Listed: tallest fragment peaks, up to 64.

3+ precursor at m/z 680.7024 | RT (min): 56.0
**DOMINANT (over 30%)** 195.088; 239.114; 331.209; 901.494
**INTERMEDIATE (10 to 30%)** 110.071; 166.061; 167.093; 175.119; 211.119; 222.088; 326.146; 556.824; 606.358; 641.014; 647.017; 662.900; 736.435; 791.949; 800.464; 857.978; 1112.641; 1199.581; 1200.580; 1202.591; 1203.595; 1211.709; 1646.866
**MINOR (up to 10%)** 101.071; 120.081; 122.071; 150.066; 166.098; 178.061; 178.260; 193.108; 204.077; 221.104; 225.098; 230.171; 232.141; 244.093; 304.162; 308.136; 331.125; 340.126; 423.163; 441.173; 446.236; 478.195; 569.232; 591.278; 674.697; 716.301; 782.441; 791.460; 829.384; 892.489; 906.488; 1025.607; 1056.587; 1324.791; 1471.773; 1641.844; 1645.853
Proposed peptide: THSDQFLVSFK[TMTpro]DVGR
Probability correct: 0.99
Calculated mass: 2039.0761 Da
Precursor mass error: +4.6 ppm
Backbone bonds with an ion: 13 of 14
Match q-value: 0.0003
Species: Mus musculus
Observed mass: 2039.085 Da
Residues whose order the peaks leave open: F10-K11
Fragment matches: 175.119: y1, 232.141: y2, 331.209: y3, 446.236: y4, 1025.607: y6, 1112.641: y7, 556.824: y7^2, 1211.709: y8, 606.358: y8^2, 1324.791: y9, 662.900: y9^2, 736.435: y10^2, 800.464: y11^2, 857.978: y12^2, 901.494: y13^2, 647.017: y14^3, 239.114: b2, 326.146: b3, 441.173: b4, 569.232: b5, 716.301: b6, 829.384: b7, 791.460: y11-H2O^2, 791.949: y11-NH3^2, 892.489: y13-H2O^2, 221.104: b2-H2O, 308.136: b3-H2O, 423.163: b4-H2O, 211.119: a2, 674.697: precursor-H2O^3, 225.098: int. HS, 244.093: int. DQ, 331.125: int. SDQ, 340.126: int. HSD, 478.195: int. SDQF, 782.441: int. SFK[TMTpro]D, 101.071: immonium Q, 110.071: immonium H, 120.081: immonium F

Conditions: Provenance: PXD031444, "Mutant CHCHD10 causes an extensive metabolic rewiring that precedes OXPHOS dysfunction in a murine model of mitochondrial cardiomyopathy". Derived from Mus musculus. Experimental condition: material: heart. Enzymatic digestion was performed using trypsin. Run on Orbitrap Fusion Lumos, fragmented with HCD.